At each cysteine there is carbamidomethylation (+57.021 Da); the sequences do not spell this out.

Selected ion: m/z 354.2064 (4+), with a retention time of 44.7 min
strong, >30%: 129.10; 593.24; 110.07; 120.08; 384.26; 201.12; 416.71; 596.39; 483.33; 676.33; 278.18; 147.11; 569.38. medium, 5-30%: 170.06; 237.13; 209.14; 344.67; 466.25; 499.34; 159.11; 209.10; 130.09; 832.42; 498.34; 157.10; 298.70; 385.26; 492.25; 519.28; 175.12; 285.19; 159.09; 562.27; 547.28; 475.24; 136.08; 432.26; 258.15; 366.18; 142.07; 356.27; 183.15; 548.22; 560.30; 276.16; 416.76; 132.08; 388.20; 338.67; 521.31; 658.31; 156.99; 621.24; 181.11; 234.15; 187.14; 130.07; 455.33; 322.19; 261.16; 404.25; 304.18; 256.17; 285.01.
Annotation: 147.11 (y1 +K) | 276.16 (y2 +E) | 432.26 (y3 +R) | 547.28 (y4 +D) | 676.33 (y5 +E) | 338.67 (y5(2+)) | 388.20 (y6(2+) +V) | 832.42 (y7 +G) | 416.71 (y7(2+)) | 466.25 (y8(2+) +V) | 285.19 (b3 +KGV) | 384.26 (b4 +V) | 483.33 (b5 +V) | 129.10 (y1-H2O) | 130.09 (y1-NH3) | 258.15 (y2-H2O) | 658.31 (y5-H2O) | 356.27 (a4) | 455.33 (a5) | 256.17 (int GVV)
Ranked matches:
  KGVVVVGVEDREK: near certain
Elemental formula: C61H108N18O20
Theoretical neutral mass: 1412.7987 Da
Share of listed intensity explained: 36%
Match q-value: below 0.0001
Source protein: Translational activator of cytochrome c oxidase 1 (Taco1, Q8K0Z7)
Position in protein: 183-195
Species: Mus musculus
Observed mass: 1412.796 Da
Residues whose order the peaks leave open: K1-V3

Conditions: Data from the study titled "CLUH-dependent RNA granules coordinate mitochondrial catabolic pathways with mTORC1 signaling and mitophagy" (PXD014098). The sample material stems from Mus musculus. Experimental condition: material: primary hepatocytes; genotype: liver-specific Cluh knockout. The peptides result from digestion with trypsin. MS/MS on Q Exactive, fragmentation by HCD.